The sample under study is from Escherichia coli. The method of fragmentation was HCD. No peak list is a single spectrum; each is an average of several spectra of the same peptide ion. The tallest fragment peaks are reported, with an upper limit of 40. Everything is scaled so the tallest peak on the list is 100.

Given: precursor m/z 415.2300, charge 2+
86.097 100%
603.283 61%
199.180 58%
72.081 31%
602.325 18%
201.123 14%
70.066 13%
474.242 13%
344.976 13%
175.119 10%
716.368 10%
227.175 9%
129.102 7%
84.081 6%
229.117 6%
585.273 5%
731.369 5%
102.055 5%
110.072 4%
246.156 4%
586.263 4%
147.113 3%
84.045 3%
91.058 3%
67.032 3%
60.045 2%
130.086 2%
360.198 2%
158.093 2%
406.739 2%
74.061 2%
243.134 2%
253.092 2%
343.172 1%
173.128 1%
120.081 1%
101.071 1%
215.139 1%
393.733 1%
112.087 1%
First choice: LIENNAR (high, 99%)
Molecular formula: C34H60N12O12
Calculated monoisotopic mass: 828.4454 Da
Intensity explained: 68%
Bonds covered: 6 of 6
Order not fixed by the main ion series: none
Fragment annotation:
86.097 100% [L/I immonium]
603.283 61% [y5]
199.180 58% [a2]
72.081 31% [unknown]
602.325 18% [unknown]
201.123 14% [unknown]
70.066 13% [unknown]
474.242 13% [y4]
344.976 13% [unknown]
175.119 10% [y1]
716.368 10% [y6]
227.175 9% [b2]
129.102 7% [unknown]
84.081 6% [unknown]
229.117 6% [unknown]
585.273 5% [y5-18]
731.369 5% [unknown]
102.055 5% [E immonium]
110.072 4% [unknown]
246.156 4% [y2]
586.263 4% [y5-17]
147.113 3% [unknown]
84.045 3% [E-18 immonium]
91.058 3% [unknown]
67.032 3% [unknown]
60.045 2% [unknown]
130.086 2% [unknown]
360.198 2% [y3]
158.093 2% [y1-17]
406.739 2% [unknown]
74.061 2% [unknown]
243.134 2% [internal-IE]
253.092 2% [unknown]
343.172 1% [y3-17]
173.128 1% [unknown]
120.081 1% [unknown]
101.071 1% [unknown]
215.139 1% [internal-IE-28]
393.733 1% [unknown]
112.087 1% [R-17 immonium]